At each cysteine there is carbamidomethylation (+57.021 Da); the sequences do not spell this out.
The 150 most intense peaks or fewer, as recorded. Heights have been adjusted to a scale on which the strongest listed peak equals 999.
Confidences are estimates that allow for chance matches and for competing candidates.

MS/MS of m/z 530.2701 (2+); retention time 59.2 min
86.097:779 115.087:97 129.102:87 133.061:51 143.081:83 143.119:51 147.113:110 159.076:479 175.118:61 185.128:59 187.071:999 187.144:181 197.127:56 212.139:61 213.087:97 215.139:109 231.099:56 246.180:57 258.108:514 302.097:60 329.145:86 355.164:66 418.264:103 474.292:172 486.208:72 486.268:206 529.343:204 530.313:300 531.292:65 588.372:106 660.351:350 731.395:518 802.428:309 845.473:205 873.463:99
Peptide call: DAAAAADDLVK
Certainty: 99%
PTMs: none
Formula: C44H74N12O18
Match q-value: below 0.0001
Protein: Cytochrome P450 (CHLRE_01g007950v5, A0A2K3E587)
Protein positions: 179-189
Species: Chlamydomonas reinhardtii
Measured neutral mass: 1058.526 Da
Fragment ions: 147.113 [y1], 246.180 [y2], 474.292 [y4], 660.351 [y6], 731.395 [y7], 802.428 [y8], 873.463 [y9], 187.071 [b2], 258.108 [b3], 329.145 [b4], 129.102 [y1-H2O], 159.076 [a2], 115.087 [internal-AA-CO], 143.081 [internal-AA], 302.097 [internal-ADD], 86.097 [immonium L/I]

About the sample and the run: Species sampled: Chlamydomonas reinhardtii. Recorded for this sample: material: soluble secretome of mating gametes; extract: SDS-PAGE gel slice, tryptic digest. Enzymatic digestion was performed using trypsin. The instrument used was Orbitrap Fusion.